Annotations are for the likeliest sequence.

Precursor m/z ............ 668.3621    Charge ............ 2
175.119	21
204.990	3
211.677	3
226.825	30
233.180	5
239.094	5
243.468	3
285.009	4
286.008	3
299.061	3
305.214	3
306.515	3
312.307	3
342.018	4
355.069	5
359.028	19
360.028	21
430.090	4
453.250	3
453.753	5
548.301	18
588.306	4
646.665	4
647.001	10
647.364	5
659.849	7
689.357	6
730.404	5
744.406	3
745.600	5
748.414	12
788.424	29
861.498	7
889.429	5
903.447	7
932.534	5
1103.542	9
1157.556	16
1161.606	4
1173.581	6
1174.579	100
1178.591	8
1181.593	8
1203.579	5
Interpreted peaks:
y1 175.12
y5 588.31
y6 689.36
y7 788.42
y8 903.45
b2 548.30
b3 647.36
b4 748.41
b5 861.50
b6 932.53
b8 1161.61
b4-H2O 730.40
prec-NH3(2+) 659.85
intact tag 305.21
Matches: {"(+304.21)-QDVTLANDR": "99%"}
Modified residues: a TMTpro tag on the N-terminus | Calculated mass: 1334.7115 Da | Mass error: -1.4 ppm | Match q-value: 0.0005 | From protein: Uncharacterized protein (Bd2243, Q6MKY3) | Location: 96-104 | Taxon: Bdellovibrio bacteriovorus | Observed mass: 1334.710 Da | Residues whose order the peaks leave open: N7-D8

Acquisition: Sample origin: Bdellovibrio bacteriovorus HD100. Experimental condition: strain: HD100 and K-12 MG1655; material: cell pellet; genotype: wild type; medium: Ca/HEPES buffer. Digest: trypsin. Spectrometer: Orbitrap Fusion Lumos.